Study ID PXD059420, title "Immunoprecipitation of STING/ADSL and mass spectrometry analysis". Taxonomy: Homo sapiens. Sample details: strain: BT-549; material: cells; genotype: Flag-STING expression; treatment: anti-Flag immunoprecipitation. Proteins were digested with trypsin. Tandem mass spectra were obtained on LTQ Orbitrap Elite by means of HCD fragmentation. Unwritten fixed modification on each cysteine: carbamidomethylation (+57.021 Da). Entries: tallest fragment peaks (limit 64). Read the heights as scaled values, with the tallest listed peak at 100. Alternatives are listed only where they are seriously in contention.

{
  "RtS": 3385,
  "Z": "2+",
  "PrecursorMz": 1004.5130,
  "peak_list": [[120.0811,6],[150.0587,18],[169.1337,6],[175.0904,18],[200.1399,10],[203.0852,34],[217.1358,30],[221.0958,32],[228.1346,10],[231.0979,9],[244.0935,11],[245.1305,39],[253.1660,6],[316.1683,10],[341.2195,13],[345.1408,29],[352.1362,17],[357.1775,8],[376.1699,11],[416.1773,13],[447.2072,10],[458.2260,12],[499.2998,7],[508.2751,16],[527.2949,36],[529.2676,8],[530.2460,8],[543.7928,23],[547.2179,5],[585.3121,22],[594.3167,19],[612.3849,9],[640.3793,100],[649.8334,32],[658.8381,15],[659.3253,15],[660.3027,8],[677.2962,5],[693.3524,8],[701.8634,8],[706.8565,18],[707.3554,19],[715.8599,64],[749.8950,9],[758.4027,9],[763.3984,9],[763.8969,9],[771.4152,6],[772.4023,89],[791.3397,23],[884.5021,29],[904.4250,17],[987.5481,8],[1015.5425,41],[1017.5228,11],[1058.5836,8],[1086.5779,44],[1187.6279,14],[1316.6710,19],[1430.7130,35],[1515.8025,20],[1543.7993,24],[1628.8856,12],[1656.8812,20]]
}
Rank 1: IRQELPFMATENIIMAM
Confidence in the match: confident
Calculated mass: 2006.9992 Da; Mass error: +6.1 ppm; Backbone bonds with an ion: 12 of 16; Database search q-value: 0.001; From protein: Adenylosuccinate lyase (ADSL, P30566); Taxon: Homo sapiens; Precursor neutral mass: 2007.011 Da
Ions assigned: imm(F) at 120.0811, y1 at 150.0587, int(NI-CO) at 200.1399, y2-H2O at 203.0852, int(PF-CO) at 217.1358, y2 at 221.0958, int(NI) at 228.1346, int(TE) at 231.0979, int(EN) at 244.0935, int(PF) at 245.1305, b2-NH3 at 253.1660, int(IMA) at 316.1683, int(NII) at 341.2195, int(TEN) at 345.1408, y3 at 352.1362, int(ENI) at 357.1775, int(PFM) at 376.1699, int(ATEN) at 416.1773, y4-H2O at 447.2072, int(TENI) at 458.2260, a4 at 499.2998, b8++ at 508.2751, b4 at 527.2949, b9++ at 543.7928, b10-H2O++ at 585.3121, b10++ at 594.3167, a5 at 612.3849, b5 at 640.3793, b11-H2O++ at 649.8334, b11++ at 658.8381, int(PFMATE) at 677.2962, b12-H2O++ at 706.8565, b12-H2O++ isotope at 707.3554, b12++ at 715.8599, b13-H2O++ at 763.3984, b13-H2O++ isotope at 763.8969, b13++ at 772.4023, b7 at 884.5021, y8-H2O at 904.4250, a8 at 987.5481, b8 at 1015.5425, a9 at 1058.5836, b9 at 1086.5779, b10 at 1187.6279, b11 at 1316.6710, b12 at 1430.7130, a13 at 1515.8025, b13 at 1543.7993, a14 at 1628.8856, b14 at 1656.8812